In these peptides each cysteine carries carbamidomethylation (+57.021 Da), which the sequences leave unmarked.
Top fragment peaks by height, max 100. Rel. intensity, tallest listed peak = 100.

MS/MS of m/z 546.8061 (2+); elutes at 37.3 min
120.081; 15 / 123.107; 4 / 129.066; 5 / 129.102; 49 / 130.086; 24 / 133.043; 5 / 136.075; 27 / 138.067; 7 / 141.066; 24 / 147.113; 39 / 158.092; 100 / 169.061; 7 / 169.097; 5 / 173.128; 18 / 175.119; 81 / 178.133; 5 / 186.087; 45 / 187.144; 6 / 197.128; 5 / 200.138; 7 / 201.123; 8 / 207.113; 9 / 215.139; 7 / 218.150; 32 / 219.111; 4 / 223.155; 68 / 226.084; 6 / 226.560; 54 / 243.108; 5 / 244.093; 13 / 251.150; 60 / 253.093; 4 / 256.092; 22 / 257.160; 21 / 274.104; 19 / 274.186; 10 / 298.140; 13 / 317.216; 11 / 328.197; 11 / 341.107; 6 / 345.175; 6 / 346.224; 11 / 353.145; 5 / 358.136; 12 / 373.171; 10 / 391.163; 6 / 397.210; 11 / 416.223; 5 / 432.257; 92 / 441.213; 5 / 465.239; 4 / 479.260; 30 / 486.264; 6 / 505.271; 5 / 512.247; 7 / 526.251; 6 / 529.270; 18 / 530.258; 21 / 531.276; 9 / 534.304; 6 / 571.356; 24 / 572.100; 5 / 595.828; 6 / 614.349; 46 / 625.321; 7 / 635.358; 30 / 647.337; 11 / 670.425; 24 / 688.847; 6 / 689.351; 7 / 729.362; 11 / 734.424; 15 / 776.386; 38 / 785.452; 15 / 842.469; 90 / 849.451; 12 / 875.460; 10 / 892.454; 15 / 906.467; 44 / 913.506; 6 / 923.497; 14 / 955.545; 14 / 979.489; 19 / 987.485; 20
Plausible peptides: {"HLLDPAEVAK": "very strong, 99%"}
Precursor mass error: +0.1 ppm
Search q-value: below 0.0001
From protein: DNA ligase (ligA, H9UB41)
Organism: Fervidobacterium pennivorans
Neutral mass: 1091.598 Da
Specificity: one end was not made by the enzyme
Stretches of unproven order: L3-D4, P5-E7
Explained peaks:
y1-18: 129.102
y1-17: 130.086
y1: 147.113
y2-18: 200.138
y2-17: 201.123
y2: 218.150
a2: 223.155
b2: 251.150
int. PAE: 298.140
y3: 317.216
b3-18: 346.224
int. LDPA: 397.210
b4: 479.260
y6: 614.349
b7: 776.386
y8: 842.469
b8: 875.460
y9: 955.545

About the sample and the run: Sample from Fervidobacterium pennivorans DSM 9078. Experimental condition: strain: DSM 9078; genome: CP003260. Digestion enzyme: trypsin. The data come from Orbitrap Exploris 480.